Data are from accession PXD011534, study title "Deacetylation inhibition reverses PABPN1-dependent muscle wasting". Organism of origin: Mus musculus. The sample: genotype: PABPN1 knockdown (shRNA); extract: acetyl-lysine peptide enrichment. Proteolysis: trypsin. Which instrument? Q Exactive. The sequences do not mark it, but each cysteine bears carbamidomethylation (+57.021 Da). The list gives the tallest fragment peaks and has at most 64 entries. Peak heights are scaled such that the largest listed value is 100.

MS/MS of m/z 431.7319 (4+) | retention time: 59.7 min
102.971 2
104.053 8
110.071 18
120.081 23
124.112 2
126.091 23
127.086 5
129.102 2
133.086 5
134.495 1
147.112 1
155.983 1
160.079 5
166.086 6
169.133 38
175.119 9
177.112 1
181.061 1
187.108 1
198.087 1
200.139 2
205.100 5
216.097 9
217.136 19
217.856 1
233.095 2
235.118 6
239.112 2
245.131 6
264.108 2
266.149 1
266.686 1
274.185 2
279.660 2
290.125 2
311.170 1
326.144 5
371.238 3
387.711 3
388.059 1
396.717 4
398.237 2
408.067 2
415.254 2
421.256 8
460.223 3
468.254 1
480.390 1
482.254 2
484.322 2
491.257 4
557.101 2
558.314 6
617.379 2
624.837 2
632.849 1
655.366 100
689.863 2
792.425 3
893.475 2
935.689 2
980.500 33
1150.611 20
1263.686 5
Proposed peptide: LMTNLK[+43.0058]STHPHFVR
ID confidence: good, 90%
Other possibilities: none found
PTMs: carbamylation on K6
Calculated monoisotopic mass: 1722.8988 Da
Mass error: -0.2 ppm
Intensity explained: 63%
Bonds covered: 11 of 13
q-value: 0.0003
Source protein: Myosin-4 (Myh4, Q5SX39)
Location: 662-675
Organism: Mus musculus
Observed mass: 1722.898 Da
Order taken from the database: L1-M2, L5-K6
Peaks accounted for:
  104.053 imm(M)
  110.071 imm(H)
  120.081 imm(F)
  175.119 y1+
  198.087 internal TN-H2O
  205.100 internal MT-CO
  216.097 internal TN
  217.136 a2+
  233.095 internal MT
  235.118 internal HP
  239.112 internal TH
  245.131 b2+
  274.185 y2+
  279.660 y4++
  326.144 internal STH
  396.717 y6++
  421.256 y3+
  460.223 b4+
  558.314 y4+
  632.849 y10++
  655.366 y5+
  689.863 y11++
  792.425 y6+
  893.475 y7+
  980.500 y8+